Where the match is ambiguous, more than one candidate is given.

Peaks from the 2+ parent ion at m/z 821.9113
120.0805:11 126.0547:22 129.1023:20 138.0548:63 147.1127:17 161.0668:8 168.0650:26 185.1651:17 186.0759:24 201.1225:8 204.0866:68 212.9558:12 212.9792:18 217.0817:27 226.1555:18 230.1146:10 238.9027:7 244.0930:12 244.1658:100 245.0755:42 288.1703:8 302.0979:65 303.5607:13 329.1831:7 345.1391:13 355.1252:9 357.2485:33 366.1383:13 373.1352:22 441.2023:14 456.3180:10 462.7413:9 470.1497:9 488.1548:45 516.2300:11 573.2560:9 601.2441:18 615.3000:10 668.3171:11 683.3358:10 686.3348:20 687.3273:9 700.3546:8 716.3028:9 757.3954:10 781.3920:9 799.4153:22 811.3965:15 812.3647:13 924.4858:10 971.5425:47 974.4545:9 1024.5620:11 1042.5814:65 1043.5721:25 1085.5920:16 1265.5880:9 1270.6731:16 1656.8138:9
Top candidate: DEGADIAGTEEVVIPK (very high, 99%)
Chemical formula: C70H115N17O28
Calculated monoisotopic mass: 1641.8097 Da
Mass error: -1.0 ppm
Matched intensity: 51%
Cleavages seen: 10 of 15
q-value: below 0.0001
Protein: Small ribosomal subunit protein mS39 (PTCD3, Q2KI62)
Protein's organism: Bos taurus
Measured neutral mass: 1641.808 Da
Stretches of unproven order: D1-E2, G8-V12
Marked peaks: 244.1658 (y(2)), 1042.5814 (y(10)), 302.0979 (b(3)), 971.5425 (y(9)), 488.1548 (b(5)), 245.0755 (b(2)), 357.2485 (y(3)), 217.0817 (a(2)), 373.1352 (b(4)), 129.1023 (y(1)-H2O), 601.2441 (b(6)), 226.1555 (y(2)-H2O), 147.1127 (y(1)), 1270.6731 (y(12)), 345.1391 (a(4)), 244.0930 (internal GAD), 1024.5620 (y(10)-H2O), 456.3180 (y(4)), 230.1146 (internal AGT), 355.1252 (b(4)-H2O), 470.1497 (b(5)-H2O)

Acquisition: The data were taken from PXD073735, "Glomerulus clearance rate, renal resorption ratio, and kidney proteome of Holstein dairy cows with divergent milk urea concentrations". Sample: Bos taurus. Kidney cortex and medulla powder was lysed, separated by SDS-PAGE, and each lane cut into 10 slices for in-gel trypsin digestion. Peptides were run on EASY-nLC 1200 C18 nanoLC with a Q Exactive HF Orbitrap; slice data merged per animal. Experimental condition: strain: German Holstein; material: kidney cortex and medulla; medium: total mixed ration, 15% crude protein. Proteolytic enzyme: trypsin. Instrument of acquisition: Q Exactive HF.